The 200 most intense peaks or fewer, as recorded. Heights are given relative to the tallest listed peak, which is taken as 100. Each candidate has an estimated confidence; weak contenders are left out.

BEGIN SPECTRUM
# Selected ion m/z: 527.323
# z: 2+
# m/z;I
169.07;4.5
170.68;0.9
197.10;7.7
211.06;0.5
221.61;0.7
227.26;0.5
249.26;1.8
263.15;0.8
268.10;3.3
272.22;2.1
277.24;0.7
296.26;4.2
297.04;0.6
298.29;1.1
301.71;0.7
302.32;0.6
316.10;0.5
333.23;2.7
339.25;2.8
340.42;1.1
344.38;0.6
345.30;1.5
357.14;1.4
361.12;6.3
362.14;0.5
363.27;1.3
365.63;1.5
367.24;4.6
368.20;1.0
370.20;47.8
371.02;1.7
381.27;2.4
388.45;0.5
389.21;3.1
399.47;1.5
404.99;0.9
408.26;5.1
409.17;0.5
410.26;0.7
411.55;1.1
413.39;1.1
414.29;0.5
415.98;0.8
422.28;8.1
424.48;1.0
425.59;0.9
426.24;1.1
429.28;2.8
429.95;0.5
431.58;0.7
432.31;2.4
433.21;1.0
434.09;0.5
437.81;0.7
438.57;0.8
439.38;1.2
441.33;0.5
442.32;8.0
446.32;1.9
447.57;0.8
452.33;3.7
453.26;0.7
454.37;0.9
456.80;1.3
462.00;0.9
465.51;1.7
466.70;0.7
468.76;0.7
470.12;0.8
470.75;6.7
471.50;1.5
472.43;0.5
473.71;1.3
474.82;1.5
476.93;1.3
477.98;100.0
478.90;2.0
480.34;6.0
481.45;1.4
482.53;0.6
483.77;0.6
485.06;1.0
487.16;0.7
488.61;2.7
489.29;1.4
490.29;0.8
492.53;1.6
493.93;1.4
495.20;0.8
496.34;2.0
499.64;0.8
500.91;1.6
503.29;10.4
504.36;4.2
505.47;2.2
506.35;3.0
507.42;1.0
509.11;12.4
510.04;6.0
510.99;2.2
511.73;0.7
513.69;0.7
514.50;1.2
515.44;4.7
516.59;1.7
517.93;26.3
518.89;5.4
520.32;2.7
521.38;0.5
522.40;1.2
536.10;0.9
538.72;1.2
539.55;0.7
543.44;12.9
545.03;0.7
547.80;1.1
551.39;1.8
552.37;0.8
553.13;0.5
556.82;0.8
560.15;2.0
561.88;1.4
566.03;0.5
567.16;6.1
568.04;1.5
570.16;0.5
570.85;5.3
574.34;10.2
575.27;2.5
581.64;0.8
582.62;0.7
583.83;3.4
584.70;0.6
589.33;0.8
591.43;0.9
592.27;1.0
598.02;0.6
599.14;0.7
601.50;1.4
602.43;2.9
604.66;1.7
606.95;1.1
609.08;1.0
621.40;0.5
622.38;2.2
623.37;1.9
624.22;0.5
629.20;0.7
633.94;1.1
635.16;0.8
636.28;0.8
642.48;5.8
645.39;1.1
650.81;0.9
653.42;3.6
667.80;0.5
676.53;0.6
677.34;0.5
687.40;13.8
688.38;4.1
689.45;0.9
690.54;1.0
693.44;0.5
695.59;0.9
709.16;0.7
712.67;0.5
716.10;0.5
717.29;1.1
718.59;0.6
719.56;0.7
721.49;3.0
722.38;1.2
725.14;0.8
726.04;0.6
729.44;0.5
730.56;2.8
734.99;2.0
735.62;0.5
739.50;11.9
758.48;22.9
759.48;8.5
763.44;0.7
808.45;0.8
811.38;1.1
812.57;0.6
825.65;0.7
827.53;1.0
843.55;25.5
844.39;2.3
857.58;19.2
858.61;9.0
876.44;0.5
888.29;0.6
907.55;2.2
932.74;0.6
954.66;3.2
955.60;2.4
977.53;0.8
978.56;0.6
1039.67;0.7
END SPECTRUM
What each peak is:
169.07  a2
197.10  b2
296.26  b3
333.23  y2
339.25  a4
367.24  b4
368.20  b4 M+1
429.28  y8++
432.31  y3
433.21  y3 M+1
452.33  a5
477.98  y9++
480.34  b5
481.45  b5 M+1
503.29  y4
504.36  y4 M+1
574.34  y5
575.27  y5 M+1
622.38  b7
687.40  y6
688.38  y6 M+1
721.49  b8
722.38  b8 M+1
758.48  y7
759.48  y7 M+1
857.58  y8
858.61  y8 M+1
907.55  b9
954.66  y9
955.60  y9 M+1
Interpretation: VPVALAAVWK 0.99
Bond coverage: 9 of 9
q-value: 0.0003
Neutral mass: 1052.631 Da
Stretches of unproven order: none

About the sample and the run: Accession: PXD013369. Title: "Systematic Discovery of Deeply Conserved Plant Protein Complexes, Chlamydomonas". The sample analysed here came from Chlamydomonas reinhardtii. Sample details: run type: fraction series; strain: UTEX 2337 (cell wall-less); material: whole cells; extract: nuclear extract (CelLytic PN kit); method: size exclusion fractionation (BioSep-SEC-s4000), Orbitrap Fusion; fraction: 34. The digesting enzyme was trypsin. Fragment masses are of low resolution, good to about 0.5 m/z.